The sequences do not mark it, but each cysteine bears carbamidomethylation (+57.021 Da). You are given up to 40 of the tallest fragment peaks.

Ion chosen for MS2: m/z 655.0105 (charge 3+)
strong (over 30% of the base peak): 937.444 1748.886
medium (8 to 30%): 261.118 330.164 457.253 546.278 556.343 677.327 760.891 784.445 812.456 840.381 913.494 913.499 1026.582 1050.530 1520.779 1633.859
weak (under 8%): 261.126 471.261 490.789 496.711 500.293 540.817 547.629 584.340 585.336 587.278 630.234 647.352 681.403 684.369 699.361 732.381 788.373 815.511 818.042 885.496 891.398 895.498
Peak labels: 677.327 [y5]; 937.444 [y7]; 1050.530 [y8]; 732.381 [y12++]; 1520.779 [y13]; 760.891 [y13++]; 1633.859 [y14]; 1748.886 [y15]; 330.164 [b3]; 913.499 [b9]; 457.253 [b9++]; 1026.582 [b10]; 885.496 [a9]
Interpretation: TLDLGGDKLLPYMELER, probability 0.99
Mods: none | Theoretical neutral mass: 1962.0132 Da | Precursor mass error: -1.8 ppm | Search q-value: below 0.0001 | Protein: phosphoenolpyruvate--protein phosphotransferase (ptsP, A0A0H3C823) | Location: 512-528

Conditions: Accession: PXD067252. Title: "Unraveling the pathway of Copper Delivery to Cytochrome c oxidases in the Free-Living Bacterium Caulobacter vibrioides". The sample under study is from Caulobacter vibrioides NA1000. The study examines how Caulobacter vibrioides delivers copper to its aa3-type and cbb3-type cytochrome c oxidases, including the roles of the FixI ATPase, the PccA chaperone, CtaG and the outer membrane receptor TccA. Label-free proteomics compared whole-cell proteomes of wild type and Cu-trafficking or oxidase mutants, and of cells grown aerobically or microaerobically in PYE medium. Sample details: strain: NA1000; material: whole cells. Protease for the digest: trypsin. Acquired on timsTOF Pro.